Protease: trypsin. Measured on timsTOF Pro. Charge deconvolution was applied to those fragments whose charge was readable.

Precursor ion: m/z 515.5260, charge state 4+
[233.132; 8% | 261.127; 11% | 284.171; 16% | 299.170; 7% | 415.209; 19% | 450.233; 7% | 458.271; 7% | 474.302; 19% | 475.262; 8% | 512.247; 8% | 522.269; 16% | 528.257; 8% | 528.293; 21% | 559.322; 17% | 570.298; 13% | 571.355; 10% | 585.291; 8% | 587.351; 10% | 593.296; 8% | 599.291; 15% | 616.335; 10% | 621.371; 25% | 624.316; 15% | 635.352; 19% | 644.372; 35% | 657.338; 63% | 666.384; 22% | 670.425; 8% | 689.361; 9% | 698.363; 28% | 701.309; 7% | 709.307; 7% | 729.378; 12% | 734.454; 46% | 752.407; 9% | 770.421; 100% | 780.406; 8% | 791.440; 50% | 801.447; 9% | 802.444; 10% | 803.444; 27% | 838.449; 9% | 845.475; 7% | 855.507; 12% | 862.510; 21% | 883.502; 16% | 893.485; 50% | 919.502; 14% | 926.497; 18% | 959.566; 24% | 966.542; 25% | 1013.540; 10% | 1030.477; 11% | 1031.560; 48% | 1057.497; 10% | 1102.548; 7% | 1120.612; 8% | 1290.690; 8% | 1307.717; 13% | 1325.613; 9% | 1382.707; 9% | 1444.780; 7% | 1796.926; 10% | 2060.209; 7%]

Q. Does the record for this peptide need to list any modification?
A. No.

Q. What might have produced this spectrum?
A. YVSHQHPNHPQLFSIVR, 0.90

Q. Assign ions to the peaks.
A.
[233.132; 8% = ? | 261.127; 11% = ? | 284.171; 16% = ? | 299.170; 7% = ? | 415.209; 19% = ? | 450.233; 7% = ? | 458.271; 7% = ? | 474.302; 19% = y4 | 475.262; 8% = ? | 512.247; 8% = ? | 522.269; 16% = ? | 528.257; 8% = ? | 528.293; 21% = ? | 559.322; 17% = ? | 570.298; 13% = ? | 571.355; 10% = ? | 585.291; 8% = ? | 587.351; 10% = ? | 593.296; 8% = ? | 599.291; 15% = ? | 616.335; 10% = ? | 621.371; 25% = y5 | 624.316; 15% = ? | 635.352; 19% = ? | 644.372; 35% = ? | 657.338; 63% = ? | 666.384; 22% = ? | 670.425; 8% = ? | 689.361; 9% = ? | 698.363; 28% = ? | 701.309; 7% = ? | 709.307; 7% = ? | 729.378; 12% = ? | 734.454; 46% = y6 | 752.407; 9% = ? | 770.421; 100% = ? | 780.406; 8% = ? | 791.440; 50% = ? | 801.447; 9% = ? | 802.444; 10% = ? | 803.444; 27% = ? | 838.449; 9% = ? | 845.475; 7% = ? | 855.507; 12% = ? | 862.510; 21% = y7 | 883.502; 16% = ? | 893.485; 50% = ? | 919.502; 14% = ? | 926.497; 18% = ? | 959.566; 24% = y8 | 966.542; 25% = ? | 1013.540; 10% = ? | 1030.477; 11% = ? | 1031.560; 48% = ? | 1057.497; 10% = ? | 1102.548; 7% = ? | 1120.612; 8% = ? | 1290.690; 8% = y11-NH3 | 1307.717; 13% = y11 | 1325.613; 9% = b11 | 1382.707; 9% = ? | 1444.780; 7% = y12 | 1796.926; 10% = y15 | 2060.209; 7% = ?]

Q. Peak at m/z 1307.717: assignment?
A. The annotation at m/z 1307.717 is y11, which stands for the last 11 residues (PNHPQLFSIVR), charge 1+.

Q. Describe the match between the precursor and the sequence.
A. Compared with the calculated m/z (515.5210), the error amounts to +9.8 ppm.

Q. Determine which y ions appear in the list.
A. y4, y5, y6, y7, y8, y11, y12 and y15.

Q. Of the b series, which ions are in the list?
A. b11.